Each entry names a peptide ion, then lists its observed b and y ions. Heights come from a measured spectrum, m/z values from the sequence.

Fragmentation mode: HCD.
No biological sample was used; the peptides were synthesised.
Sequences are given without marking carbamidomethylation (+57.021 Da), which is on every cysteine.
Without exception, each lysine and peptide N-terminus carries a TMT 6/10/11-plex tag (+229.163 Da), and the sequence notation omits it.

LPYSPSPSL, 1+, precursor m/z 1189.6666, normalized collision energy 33
-----
<p m="219.134" h="30"/> y2
<p m="316.187" h="589"/> y3
<p m="343.254" h="999"/> b1
<p m="403.219" h="90"/> y4
<p m="440.307" h="100"/> b2
<p m="500.271" h="400"/> y5
<p m="587.304" h="170"/> y6
<p m="603.370" h="310"/> b3
<p m="690.402" h="609"/> b4
<p m="750.367" h="10"/> y7
<p m="787.455" h="10"/> b5
<p m="847.420" h="340"/> y8
<p m="874.487" h="180"/> b6
<p m="1058.572" h="30"/> b8
-----

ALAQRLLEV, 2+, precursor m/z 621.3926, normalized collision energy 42
-----
<p m="118.086" h="80"/> y1
<p m="247.129" h="60"/> y2
<p m="301.207" h="769"/> b1
<p m="360.213" h="20"/> y3
<p m="385.248" h="739"/> b5++
<p m="414.291" h="789"/> b2
<p m="441.790" h="180"/> b6++
<p m="473.297" h="10"/> y4
<p m="485.328" h="999"/> b3
<p m="498.332" h="160"/> b7++
<p m="562.853" h="190"/> b8++
<p m="613.387" h="370"/> b4
<p m="629.398" h="60"/> y5
<p m="757.457" h="50"/> y6
<p m="769.488" h="10"/> b5
<p m="828.494" h="130"/> y7
<p m="941.578" h="180"/> y8
-----

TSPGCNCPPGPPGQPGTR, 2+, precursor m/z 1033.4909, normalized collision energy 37
-----
<p m="175.119" h="280"/> y1
<p m="331.218" h="539"/> b1
<p m="418.250" h="649"/> b2
<p m="430.241" h="519"/> y4
<p m="530.780" h="110"/> y11++
<p m="572.324" h="90"/> b4
<p m="615.321" h="80"/> y6
<p m="712.374" h="200"/> y7
<p m="732.355" h="190"/> b5
<p m="809.426" h="350"/> y8
<p m="824.870" h="100"/> y16++
<p m="846.398" h="310"/> b6
<p m="866.448" h="190"/> y9
<p m="963.501" h="360"/> y10
<p m="1006.428" h="470"/> b7
<p m="1060.553" h="999"/> y11
<p m="1103.481" h="90"/> b8
<p m="1220.584" h="190"/> y12
<p m="1257.555" h="150"/> b10
<p m="1648.732" h="180"/> y16
-----

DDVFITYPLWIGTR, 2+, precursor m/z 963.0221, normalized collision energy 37
-----
<p m="175.119" h="158"/> y1
<p m="276.167" h="24"/> y2
<p m="333.188" h="85"/> y3
<p m="345.197" h="244"/> b1
<p m="446.272" h="61"/> y4
<p m="460.224" h="999"/> b2
<p m="559.292" h="329"/> b3
<p m="632.352" h="49"/> y5
<p m="706.361" h="353"/> b4
<p m="819.445" h="183"/> b5
<p m="842.488" h="158"/> y7
<p m="920.493" h="122"/> b6
<p m="1005.552" h="73"/> y8
<p m="1083.556" h="73"/> b7
<p m="1106.599" h="122"/> y9
<p m="1219.683" h="61"/> y10
<p m="1293.693" h="24"/> b9
<p m="1366.752" h="61"/> y11
<p m="1465.820" h="49"/> y12
<p m="1580.847" h="12"/> y13
-----

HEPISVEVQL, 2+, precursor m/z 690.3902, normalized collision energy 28
-----
<p m="260.160" h="160"/> y2
<p m="359.229" h="50"/> y3
<p m="367.229" h="20"/> b1
<p m="397.224" h="80"/> b5++
<p m="446.758" h="70"/> b6++
<p m="488.271" h="10"/> y4
<p m="496.272" h="110"/> b2
<p m="511.279" h="999"/> b7++
<p m="560.814" h="250"/> b8++
<p m="624.843" h="140"/> b9++
<p m="706.409" h="100"/> b4
<p m="793.441" h="70"/> b5
<p m="892.509" h="90"/> b6
<p m="1021.552" h="210"/> b7
<p m="1120.620" h="190"/> b8
-----

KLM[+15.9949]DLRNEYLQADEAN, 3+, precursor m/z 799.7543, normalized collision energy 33
-----
<p m="133.061" h="999"/> y1
<p m="204.098" h="542"/> y2
<p m="294.218" h="57"/> b1++
<p m="333.140" h="57"/> y3
<p m="350.760" h="86"/> b2++
<p m="424.277" h="57"/> b3++
<p m="481.791" h="514"/> b4++
<p m="587.428" h="228"/> b1
<p m="673.405" h="86"/> b7++
<p m="737.926" h="342"/> b8++
<p m="819.458" h="457"/> b9++
<p m="876.000" h="457"/> b10++
<p m="940.029" h="628"/> b11++
<p m="962.575" h="228"/> b4
<p m="975.548" h="228"/> b12++
<p m="1033.061" h="685"/> b13++
<p m="1097.583" h="485"/> b14++
<p m="1133.101" h="114"/> b15++
-----

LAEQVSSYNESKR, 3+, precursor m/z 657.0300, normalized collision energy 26
-----
<p m="175.119" h="310"/> y1
<p m="310.208" h="549"/> y3++
<p m="343.254" h="509"/> b1
<p m="414.291" h="140"/> b2
<p m="513.282" h="100"/> y6++
<p m="543.334" h="320"/> b3
<p m="556.799" h="100"/> y7++
<p m="600.315" h="220"/> y8++
<p m="649.849" h="180"/> y9++
<p m="671.393" h="320"/> b4
<p m="713.878" h="450"/> y10++
<p m="770.461" h="230"/> b5
<p m="778.399" h="320"/> y11++
<p m="813.918" h="999"/> y12++
<p m="862.494" h="90"/> y5
<p m="897.986" h="629"/> b12++
<p m="944.525" h="120"/> b7
<p m="1350.674" h="100"/> b10
-----

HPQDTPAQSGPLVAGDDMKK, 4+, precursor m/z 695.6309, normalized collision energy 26
-----
<p m="296.674" h="40"/> b3++
<p m="354.187" h="90"/> b4++
<p m="367.229" h="240"/> b1
<p m="376.276" h="40"/> y1
<p m="404.711" h="290"/> b5++
<p m="432.791" h="80"/> y3++
<p m="453.238" h="120"/> b6++
<p m="488.756" h="420"/> b7++
<p m="490.304" h="90"/> y4++
<p m="511.302" h="420"/> y10+++
<p m="530.309" h="100"/> y11+++
<p m="547.818" h="60"/> y5++
<p m="552.785" h="569"/> b8++
<p m="559.320" h="30"/> y12+++
<p m="576.328" h="579"/> y6++
<p m="592.340" h="50"/> b3
<p m="596.301" h="270"/> b9++
<p m="602.006" h="80"/> y13+++
<p m="611.847" h="929"/> y7++
<p m="624.812" h="340"/> b10++
<p m="658.036" h="460"/> y15+++
<p m="661.381" h="519"/> y8++
<p m="673.339" h="100"/> b11++
<p m="707.367" h="120"/> b4
<p m="717.923" h="120"/> y9++
<p m="729.881" h="170"/> b12++
<p m="766.450" h="999"/> y10++
<p m="779.415" h="130"/> b13++
<p m="794.960" h="629"/> y11++
<p m="805.098" h="50"/> y19+++
<p m="808.415" h="450"/> b5
<p m="814.933" h="90"/> b14++
<p m="838.476" h="779"/> y12++
<p m="902.506" h="130"/> y13++
<p m="938.024" h="110"/> y14++
<p m="976.505" h="130"/> b7
<p m="986.551" h="110"/> y15++
<p m="1104.564" h="60"/> b8
<p m="1191.596" h="50"/> b9
<p m="1248.617" h="80"/> b10
-----

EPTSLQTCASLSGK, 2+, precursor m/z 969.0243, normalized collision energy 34
-----
<p m="359.213" h="999"/> b1
<p m="376.276" h="190"/> y1
<p m="433.297" h="285"/> y2
<p m="520.329" h="333"/> y3
<p m="557.313" h="143"/> b3
<p m="633.413" h="190"/> y4
<p m="644.345" h="143"/> b4
<p m="720.445" h="190"/> y5
<p m="757.429" h="190"/> b5
<p m="789.922" h="238"/> y13++
<p m="791.482" h="143"/> y6
<p m="885.488" h="190"/> b6
<p m="951.513" h="190"/> y7
<p m="986.536" h="48"/> b7
<p m="1052.561" h="285"/> y8
<p m="1180.619" h="238"/> y9
<p m="1217.603" h="143"/> b9
<p m="1293.703" h="95"/> y10
<p m="1304.635" h="48"/> b10
<p m="1380.735" h="95"/> y11
<p m="1578.836" h="380"/> y13
-----

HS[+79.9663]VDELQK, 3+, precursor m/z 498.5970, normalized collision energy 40
-----
<p m="184.118" h="30"/> b1++
<p m="252.671" h="20"/> y2++
<p m="267.617" h="90"/> b2++
<p m="317.152" h="20"/> b3++
<p m="367.229" h="170"/> b1
<p m="374.665" h="539"/> b4++
<p m="376.276" h="999"/> y1
<p m="439.186" h="100"/> b5++
<p m="504.334" h="919"/> y2
<p m="534.227" h="20"/> b2
<p m="617.418" h="170"/> y3
<p m="746.461" h="50"/> y4
<p m="748.323" h="80"/> b4
<p m="861.488" h="20"/> y5
<p m="877.365" h="90"/> b5
-----